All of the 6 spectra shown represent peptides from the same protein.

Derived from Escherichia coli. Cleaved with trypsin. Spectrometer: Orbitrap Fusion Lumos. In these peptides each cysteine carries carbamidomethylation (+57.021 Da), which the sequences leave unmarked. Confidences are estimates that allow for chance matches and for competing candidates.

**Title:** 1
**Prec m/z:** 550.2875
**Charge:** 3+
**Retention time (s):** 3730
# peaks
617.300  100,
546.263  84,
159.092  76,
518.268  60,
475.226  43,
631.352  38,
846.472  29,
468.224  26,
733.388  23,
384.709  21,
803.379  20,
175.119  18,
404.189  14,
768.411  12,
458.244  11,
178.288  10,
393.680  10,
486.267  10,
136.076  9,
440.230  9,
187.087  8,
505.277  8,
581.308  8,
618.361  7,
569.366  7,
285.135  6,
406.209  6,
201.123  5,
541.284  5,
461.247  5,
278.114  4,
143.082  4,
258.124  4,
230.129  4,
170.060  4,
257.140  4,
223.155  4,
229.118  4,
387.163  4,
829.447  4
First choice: YNKVIDIWAAANDR
Confidence in the match: near certain, 99%
Explained peaks: {"617.300": "y6", "546.263": "y5", "159.092": "imm. W", "475.226": "y4", "846.472": "b7", "733.388": "b6", "803.379": "y7", "175.119": "y1", "404.189": "y3", "393.680": "y7-NH3^2", "136.076": "imm. Y", "505.277": "b4", "618.361": "b5", "406.209": "b3", "201.123": "ID-CO internal", "278.114": "b2", "143.082": "AA internal", "258.124": "WA internal", "230.129": "WA-CO internal", "229.118": "ID internal", "387.163": "y3-NH3", "829.447": "b7-NH3"}

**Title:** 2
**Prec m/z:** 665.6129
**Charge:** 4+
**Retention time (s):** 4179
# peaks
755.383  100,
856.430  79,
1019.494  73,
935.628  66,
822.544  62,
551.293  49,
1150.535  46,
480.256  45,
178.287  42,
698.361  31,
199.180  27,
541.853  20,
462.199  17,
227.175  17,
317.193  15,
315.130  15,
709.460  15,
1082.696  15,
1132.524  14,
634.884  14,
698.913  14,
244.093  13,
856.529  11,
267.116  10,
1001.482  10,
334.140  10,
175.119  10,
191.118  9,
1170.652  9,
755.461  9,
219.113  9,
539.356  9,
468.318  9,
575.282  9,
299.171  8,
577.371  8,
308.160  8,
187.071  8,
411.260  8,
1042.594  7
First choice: ILGLKPTVIFADQIMYTGFAYAAR
Confidence in the match: near certain, 99%
Explained peaks: {"755.383": "y7", "856.430": "y8", "1019.494": "y9", "935.628": "b9", "822.544": "b8", "551.293": "y5", "1150.535": "y10", "480.256": "y4", "698.361": "y6", "199.180": "a2", "541.853": "b10^2", "462.199": "FADQ internal", "227.175": "b2", "317.193": "y3", "315.130": "ADQ internal", "1082.696": "b10", "1132.524": "y10-H2O", "634.884": "b12^2", "698.913": "b13^2", "244.093": "DQ internal", "1001.482": "y9-H2O", "334.140": "FAD internal", "175.119": "y1", "191.118": "FA-CO internal", "755.461": "b14^2", "219.113": "FA internal", "468.318": "b9^2", "577.371": "b11^2", "187.071": "AD internal", "411.260": "PTVI internal"}

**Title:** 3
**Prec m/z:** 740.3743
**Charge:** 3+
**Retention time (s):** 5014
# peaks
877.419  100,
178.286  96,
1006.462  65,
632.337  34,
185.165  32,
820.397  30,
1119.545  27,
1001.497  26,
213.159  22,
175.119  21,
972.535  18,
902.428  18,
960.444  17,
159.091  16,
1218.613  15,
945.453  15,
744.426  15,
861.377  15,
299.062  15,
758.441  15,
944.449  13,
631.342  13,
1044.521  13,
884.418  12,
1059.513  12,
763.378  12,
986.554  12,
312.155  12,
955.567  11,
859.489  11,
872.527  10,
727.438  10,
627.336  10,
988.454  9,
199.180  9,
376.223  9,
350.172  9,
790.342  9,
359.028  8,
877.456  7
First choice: VLYFESYVVIEGGMTNLER
Confidence in the match: near certain, 99%
Explained peaks: {"877.419": "y8", "1006.462": "y9", "632.337": "y5", "185.165": "a2", "820.397": "y7", "1119.545": "y10", "1001.497": "b8", "213.159": "b2", "175.119": "y1", "902.428": "b7", "1218.613": "y11", "884.418": "b7-H2O", "763.378": "y6", "988.454": "y9-H2O", "376.223": "b3", "350.172": "SYV internal"}

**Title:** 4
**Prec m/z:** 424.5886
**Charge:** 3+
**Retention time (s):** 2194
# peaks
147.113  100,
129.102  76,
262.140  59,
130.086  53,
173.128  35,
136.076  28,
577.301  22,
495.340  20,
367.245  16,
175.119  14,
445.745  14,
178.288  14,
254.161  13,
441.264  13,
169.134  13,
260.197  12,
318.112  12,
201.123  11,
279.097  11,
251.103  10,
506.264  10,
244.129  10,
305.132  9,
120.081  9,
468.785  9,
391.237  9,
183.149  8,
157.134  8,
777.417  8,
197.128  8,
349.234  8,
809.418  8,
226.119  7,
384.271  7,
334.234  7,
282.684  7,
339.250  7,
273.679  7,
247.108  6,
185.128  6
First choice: RPLKSLADMIK
Confidence in the match: near certain, 99%
Explained peaks: {"147.113": "y1", "129.102": "y1-H2O", "130.086": "y1-NH3", "173.128": "SL-CO internal", "577.301": "y5", "495.340": "b4", "367.245": "b3", "175.119": "b3-H2O^2", "254.161": "b2", "441.264": "b8^2", "260.197": "y2", "318.112": "ADM internal", "201.123": "SL internal", "506.264": "y4", "391.237": "y3", "157.134": "LA-CO internal", "777.417": "y7", "349.234": "b3-H2O", "282.684": "b5-H2O^2", "339.250": "a3", "185.128": "LA internal"}

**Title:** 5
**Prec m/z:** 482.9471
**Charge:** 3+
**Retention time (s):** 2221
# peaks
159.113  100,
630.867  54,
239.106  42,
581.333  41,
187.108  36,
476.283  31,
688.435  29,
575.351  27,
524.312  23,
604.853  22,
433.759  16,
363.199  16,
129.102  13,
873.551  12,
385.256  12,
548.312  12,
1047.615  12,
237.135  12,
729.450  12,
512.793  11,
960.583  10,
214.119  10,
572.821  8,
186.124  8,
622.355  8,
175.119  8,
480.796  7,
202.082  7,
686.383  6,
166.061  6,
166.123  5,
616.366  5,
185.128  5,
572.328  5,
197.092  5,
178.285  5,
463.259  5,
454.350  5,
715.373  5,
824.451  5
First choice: SVVNSSGKLVITSR
Confidence in the match: near certain, 99%
Explained peaks: {"159.113": "a2", "630.867": "y12^2", "581.333": "y11^2", "187.108": "b2", "476.283": "y4", "688.435": "y6", "575.351": "y5", "524.312": "y10^2", "363.199": "y3", "873.551": "y8", "1047.615": "y10", "960.583": "y9", "214.119": "VN internal", "572.821": "y11-NH3^2", "186.124": "GK internal", "622.355": "y12-NH3^2", "175.119": "y1", "480.796": "y9^2", "202.082": "NS internal", "572.328": "y11-H2O^2"}

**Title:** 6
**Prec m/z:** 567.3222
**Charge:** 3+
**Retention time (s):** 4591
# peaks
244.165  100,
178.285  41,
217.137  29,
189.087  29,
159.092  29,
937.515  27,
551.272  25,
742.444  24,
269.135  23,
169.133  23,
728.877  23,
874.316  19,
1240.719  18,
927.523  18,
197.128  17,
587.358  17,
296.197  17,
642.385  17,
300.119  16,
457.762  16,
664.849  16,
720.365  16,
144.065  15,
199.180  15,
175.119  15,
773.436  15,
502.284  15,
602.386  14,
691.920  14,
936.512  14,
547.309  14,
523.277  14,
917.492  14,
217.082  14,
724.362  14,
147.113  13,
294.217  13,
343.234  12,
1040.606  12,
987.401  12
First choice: DTTVGRAILWMIVPK
Confidence in the match: near certain, 99%
Explained peaks: {"244.165": "y2", "189.087": "a2", "159.092": "imm. W", "742.444": "y13^2", "927.523": "b9", "587.358": "y5", "642.385": "y11^2", "300.119": "b3-H2O", "773.436": "y6", "691.920": "y12^2", "217.082": "b2", "147.113": "y1", "343.234": "y3"}

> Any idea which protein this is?
DNA-directed RNA polymerase subunit beta' (rpoC, P0A8T8).

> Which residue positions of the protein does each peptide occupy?
VLYFESYVVIEGGMTNLER (138-156), RPLKSLADMIK (322-332), DTTVGRAILWMIVPK (571-585), ILGLKPTVIFADQIMYTGFAYAAR (611-634), YNKVIDIWAAANDR (679-692), SVVNSSGKLVITSR (965-978).

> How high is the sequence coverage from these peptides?
The protein has 1407 residues and they cover 97 of them (7%).